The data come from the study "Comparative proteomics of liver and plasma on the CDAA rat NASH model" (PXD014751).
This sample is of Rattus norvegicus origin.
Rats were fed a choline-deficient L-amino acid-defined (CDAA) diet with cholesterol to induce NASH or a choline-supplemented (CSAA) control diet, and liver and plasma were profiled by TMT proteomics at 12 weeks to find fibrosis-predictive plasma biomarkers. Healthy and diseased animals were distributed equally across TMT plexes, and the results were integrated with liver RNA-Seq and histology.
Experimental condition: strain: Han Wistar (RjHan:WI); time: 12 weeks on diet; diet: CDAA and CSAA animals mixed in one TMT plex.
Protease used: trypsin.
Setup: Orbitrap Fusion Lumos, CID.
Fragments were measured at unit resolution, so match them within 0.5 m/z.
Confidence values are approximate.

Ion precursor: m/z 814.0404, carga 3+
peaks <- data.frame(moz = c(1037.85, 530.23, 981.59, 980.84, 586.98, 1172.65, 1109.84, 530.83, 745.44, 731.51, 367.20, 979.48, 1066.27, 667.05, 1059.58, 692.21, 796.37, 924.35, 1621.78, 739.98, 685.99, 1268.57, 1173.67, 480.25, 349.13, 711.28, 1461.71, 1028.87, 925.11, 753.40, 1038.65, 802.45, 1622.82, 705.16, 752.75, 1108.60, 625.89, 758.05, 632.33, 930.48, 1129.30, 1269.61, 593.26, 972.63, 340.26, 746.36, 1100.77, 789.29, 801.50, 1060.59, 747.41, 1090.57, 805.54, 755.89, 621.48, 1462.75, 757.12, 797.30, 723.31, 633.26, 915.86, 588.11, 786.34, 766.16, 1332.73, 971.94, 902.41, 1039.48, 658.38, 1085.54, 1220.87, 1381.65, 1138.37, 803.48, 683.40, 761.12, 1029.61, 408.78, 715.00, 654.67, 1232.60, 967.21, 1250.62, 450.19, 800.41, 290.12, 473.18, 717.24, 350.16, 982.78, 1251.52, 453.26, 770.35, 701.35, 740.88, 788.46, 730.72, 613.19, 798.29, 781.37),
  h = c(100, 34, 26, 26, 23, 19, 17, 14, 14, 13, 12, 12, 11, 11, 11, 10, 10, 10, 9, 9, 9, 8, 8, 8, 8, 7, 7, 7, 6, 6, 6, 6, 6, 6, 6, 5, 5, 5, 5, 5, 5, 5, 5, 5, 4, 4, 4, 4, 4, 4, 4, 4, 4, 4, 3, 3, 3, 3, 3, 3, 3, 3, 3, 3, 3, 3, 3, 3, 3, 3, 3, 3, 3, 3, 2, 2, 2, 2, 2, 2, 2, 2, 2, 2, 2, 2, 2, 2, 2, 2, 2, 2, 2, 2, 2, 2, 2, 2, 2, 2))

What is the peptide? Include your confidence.
1) [+229.1629]-C[+57.0215]NQIANELC[+57.0215]EC[+57.0215]PELLGSGF 0.99

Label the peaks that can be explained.
| m/z | ion |
|---|---|
| 367.20 | y4+ |
| 480.25 | y5+ |
| 530.23 | b7++ |
| 586.98 | b8++ |
| 632.33 | b3+ |
| 667.05 | b9++ |
| 731.51 | b10++ |
| 745.44 | b4+ |
| 746.36 | b4+ isotope |
| 801.50 | y8-H2O+ |
| 924.35 | b13++ |
| 930.48 | b6+ |
| 979.48 | y9+ |
| 980.84 | b14++ |
| 1037.85 | b15++ |
| 1059.58 | b7+ |
| 1060.59 | b7+ isotope |
| 1066.27 | b16++ |
| 1090.57 | y10-H2O+ |
| 1108.60 | y10+ |
| 1109.84 | b17++ |
| 1172.65 | b8+ |
| 1173.67 | b8+ isotope |
| 1268.57 | y11+ |
| 1269.61 | y11+ isotope |
| 1332.73 | b9+ |
| 1381.65 | y12+ |
| 1461.71 | b10+ |
| 1462.75 | b10+ isotope |
| 1621.78 | b11+ |
| 1622.82 | b11+ isotope |

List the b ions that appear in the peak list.
b3, b4, b6, b7, b8, b9, b10, b11, b13, b14, b15, b16 and b17.